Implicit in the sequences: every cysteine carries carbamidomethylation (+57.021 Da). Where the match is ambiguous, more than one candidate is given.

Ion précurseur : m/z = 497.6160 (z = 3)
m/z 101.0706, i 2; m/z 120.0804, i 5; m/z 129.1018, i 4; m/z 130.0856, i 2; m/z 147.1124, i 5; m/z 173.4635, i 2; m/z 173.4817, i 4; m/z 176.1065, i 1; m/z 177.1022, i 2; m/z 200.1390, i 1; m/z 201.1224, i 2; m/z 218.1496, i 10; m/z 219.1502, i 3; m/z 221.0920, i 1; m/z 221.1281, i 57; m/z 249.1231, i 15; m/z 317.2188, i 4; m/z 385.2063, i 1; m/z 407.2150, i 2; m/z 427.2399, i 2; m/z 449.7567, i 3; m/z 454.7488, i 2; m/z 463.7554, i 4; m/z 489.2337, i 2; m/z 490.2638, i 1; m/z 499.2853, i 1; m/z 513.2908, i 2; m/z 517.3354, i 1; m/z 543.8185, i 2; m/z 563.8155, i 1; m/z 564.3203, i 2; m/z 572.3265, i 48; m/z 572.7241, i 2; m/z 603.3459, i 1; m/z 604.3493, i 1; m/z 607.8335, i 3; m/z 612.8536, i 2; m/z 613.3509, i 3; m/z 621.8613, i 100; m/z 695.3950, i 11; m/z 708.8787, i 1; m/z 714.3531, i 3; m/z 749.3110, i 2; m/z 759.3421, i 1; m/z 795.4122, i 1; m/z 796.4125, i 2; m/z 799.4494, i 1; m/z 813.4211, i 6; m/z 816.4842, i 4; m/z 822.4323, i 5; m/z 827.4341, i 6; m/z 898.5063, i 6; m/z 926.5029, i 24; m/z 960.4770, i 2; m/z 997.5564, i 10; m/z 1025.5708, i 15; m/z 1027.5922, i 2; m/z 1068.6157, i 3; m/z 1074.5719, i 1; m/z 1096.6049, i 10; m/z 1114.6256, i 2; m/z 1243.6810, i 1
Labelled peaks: imm. F = 120.0804; y1-H2O = 129.1018; y1-NH3 = 130.0856; y1 = 147.1124; y2-H2O = 200.1390; y2-NH3 = 201.1224; y2 = 218.1496; a2 = 221.1281; b2 = 249.1231; y3 = 317.2188; int VGNR = 427.2399; y5 = 517.3354; y10 2+ = 543.8185; y11-NH3 2+ = 563.8155; y11 2+ = 572.3265; y12-H2O 2+ = 612.8536; y12-NH3 2+ = 613.3509; y12 2+ = 621.8613; y13 2+ = 695.3950; y8-NH3 = 799.4494; y8 = 816.4842; y10-H2O = 1068.6157
Possible identities: {"TFVGNRPTTSIVAK": "very strong"}
Modified residues: none; Elemental formula: C66H111N19O20; Precursor mass error: +0.6 ppm; Backbone bonds with an ion: 9 of 13; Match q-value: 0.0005; Organism: Schizosaccharomyces japonicus

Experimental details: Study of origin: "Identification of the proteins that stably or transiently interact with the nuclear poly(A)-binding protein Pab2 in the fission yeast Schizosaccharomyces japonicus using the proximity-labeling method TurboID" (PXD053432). Sample from Schizosaccharomyces japonicus. Conditions of this sample: material: vegetative cells; genotype: parental strain (untagged); treatment: no bait (parental control); extract: streptavidin enrichment of biotinylated proteins. Cleaved with trypsin. The instrument in this experiment was Orbitrap Fusion; ions were fragmented by HCD.